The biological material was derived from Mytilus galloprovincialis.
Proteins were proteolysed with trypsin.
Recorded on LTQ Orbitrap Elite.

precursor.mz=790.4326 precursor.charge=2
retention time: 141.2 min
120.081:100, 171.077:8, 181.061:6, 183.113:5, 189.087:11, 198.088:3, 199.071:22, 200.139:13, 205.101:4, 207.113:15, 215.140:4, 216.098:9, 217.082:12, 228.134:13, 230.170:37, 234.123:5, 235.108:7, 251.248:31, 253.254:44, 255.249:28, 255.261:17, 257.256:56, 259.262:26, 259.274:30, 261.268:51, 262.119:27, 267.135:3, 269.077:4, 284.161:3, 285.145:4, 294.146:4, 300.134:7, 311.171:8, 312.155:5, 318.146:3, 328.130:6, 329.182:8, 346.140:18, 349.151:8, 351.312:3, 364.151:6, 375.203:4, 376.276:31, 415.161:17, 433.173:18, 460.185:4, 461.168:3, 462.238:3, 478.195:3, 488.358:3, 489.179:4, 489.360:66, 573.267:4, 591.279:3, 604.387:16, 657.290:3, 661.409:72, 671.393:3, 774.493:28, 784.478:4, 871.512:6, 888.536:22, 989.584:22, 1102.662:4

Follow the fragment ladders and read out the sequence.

The 2+ precursor at m/z 790.4326 corresponds to a neutral mass of 1578.851 Da.

y series, read from the C-terminus, beginning at water plus a proton (19.018):
y1 376.276: +357.258 = K(+229.16)
y2 489.360: +113.084 = L/I
y3 604.387: +115.027 = D
y4 661.409: +57.022 = G
y5 774.493: +113.084 = L/I
y6 888.536: +114.043 = N
y7 989.584: +101.048 = T
y8 1102.662: +113.078 = L/I
Beyond the last y ion, up to the whole peptide (MH+): 477.20 = a stretch of undetermined residues

Stepping through the b ions from the N-terminus, beginning from a proton (1.007):
b2 217.082: +216.075 = a gap that fits D + T, or E + S (order open)
b3 364.151: +147.069 = F
b4 478.195: +114.044 = N
b5 591.279: +113.084 = L/I

What the steps support is [gap 216.075]FNLTNLGDLK[+229.1629]; they leave the rest open. Mass does not tell L from I, so L stands for either.

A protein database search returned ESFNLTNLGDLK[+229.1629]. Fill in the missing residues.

ES weighs 216.075, for the gap of 216.075.
Whole peptide: calculated 1578.846 Da, measured 1578.851.

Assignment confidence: 0.99
Fragment assignments: 120.081 [immonium F] | 661.409 [y4] | 489.360 [y2] | 230.170 [whole tag] | 376.276 [y1] | 774.493 [y5] | 262.119 [int(FN)] | 989.584 [y7] | 199.071 [b2-H2O] | 888.536 [y6] | 346.140 [b3-H2O] | 604.387 [y3] | 207.113 [int(SF-CO)] | 200.139 [int(NL-CO)] | 228.134 [int(NL)] | 217.082 [b2] | 189.087 [a2] | 216.098 [int(TN)] | 311.171 [int(NLT-H2O)] | 349.151 [int(SFN)] | 329.182 [int(NLT)] | 235.108 [int(SF)] | 871.512 [y6-NH3] | 364.151 [b3] | 234.123 [int(FN-CO)] | 460.185 [b4-H2O] | 1102.662 [y8] | 573.267 [b5-H2O] | 375.203 [int(FNL)] | 215.140 [int(LT)] | 462.238 [int(SFNL)] | 198.088 [int(TN-H2O)] | 478.195 [b4] | 461.168 [b4-NH3] | 591.279 [b5]